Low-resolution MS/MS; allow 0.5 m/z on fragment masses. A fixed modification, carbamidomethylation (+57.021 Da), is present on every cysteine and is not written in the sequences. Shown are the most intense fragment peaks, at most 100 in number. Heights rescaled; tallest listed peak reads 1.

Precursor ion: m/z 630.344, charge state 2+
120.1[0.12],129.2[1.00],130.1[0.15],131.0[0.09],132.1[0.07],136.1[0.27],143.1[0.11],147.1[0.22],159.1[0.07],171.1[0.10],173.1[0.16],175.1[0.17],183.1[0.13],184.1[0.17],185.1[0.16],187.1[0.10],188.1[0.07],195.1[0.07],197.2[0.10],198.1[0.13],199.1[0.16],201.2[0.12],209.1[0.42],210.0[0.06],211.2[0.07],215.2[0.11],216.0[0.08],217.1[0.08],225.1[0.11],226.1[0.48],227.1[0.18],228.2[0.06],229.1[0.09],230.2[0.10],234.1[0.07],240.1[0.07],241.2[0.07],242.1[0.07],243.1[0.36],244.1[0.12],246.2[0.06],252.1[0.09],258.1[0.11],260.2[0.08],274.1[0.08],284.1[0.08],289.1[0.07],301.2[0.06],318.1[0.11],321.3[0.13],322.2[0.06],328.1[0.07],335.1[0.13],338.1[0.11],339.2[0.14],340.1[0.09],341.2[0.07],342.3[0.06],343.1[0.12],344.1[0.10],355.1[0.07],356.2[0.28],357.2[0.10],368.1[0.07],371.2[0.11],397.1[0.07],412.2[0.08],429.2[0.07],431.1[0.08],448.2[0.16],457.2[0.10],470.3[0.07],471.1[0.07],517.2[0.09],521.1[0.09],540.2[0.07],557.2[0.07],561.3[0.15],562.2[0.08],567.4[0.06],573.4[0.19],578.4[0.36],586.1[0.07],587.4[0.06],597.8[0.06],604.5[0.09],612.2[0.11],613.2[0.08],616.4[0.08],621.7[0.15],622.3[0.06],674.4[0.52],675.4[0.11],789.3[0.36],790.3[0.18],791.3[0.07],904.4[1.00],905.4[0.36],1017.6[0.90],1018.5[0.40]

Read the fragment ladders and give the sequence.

The precursor has m/z 630.344 and charge 2+, which gives a neutral mass of 1258.673 Da.

y ladder, read from the C-terminal end, beginning with water plus a proton (19.018):
y1 175.1: +156.1 = R
y2 335.1: +160.0 = C(+57.02)
y3 448.2: +113.1 = L/I
y4 561.3: +113.1 = L/I
y5 674.4: +113.1 = L/I
y6 789.3: +114.9 = D
y7 904.4: +115.1 = D
y8 1017.6: +113.2 = L/I
MH+ minus the last y ion: 242.1 = perhaps E + L/I, or K/Q + N (order unknown)

b ions: N-terminus first, starting mass one proton (1.007):
b2 243.1: +242.1 = perhaps E + L/I, or K/Q + N (order unknown)
b3 356.2: +113.1 = L/I

Reading, N- to C-terminus: (242.1 Da)LDDLLLCR (unresolved stretches are given as masses). Leu and Ile weigh the same, so both are written L.

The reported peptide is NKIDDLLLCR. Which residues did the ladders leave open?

NK accounts for the 242.1 gap (calc. 242.138).
Whole peptide: calculated 1258.670 Da, measured 1258.673.

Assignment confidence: 99%
Peaks accounted for: 175.1 is y1; 215.2 is a2; 225.1 is b2-18; 226.1 is b2-17; 243.1 is b2; 318.1 is y2-17; 328.1 is a3; 335.1 is y2; 339.2 is b3-17; 356.2 is b3; 357.2 is b3 13C; 448.2 is y3; 561.3 is y4; 573.4 is y9(2+); 674.4 is y5; 675.4 is y5 13C; 789.3 is y6; 790.3 is y6 13C; 904.4 is y7; 905.4 is y7 13C; 1017.6 is y8; 1018.5 is y8 13C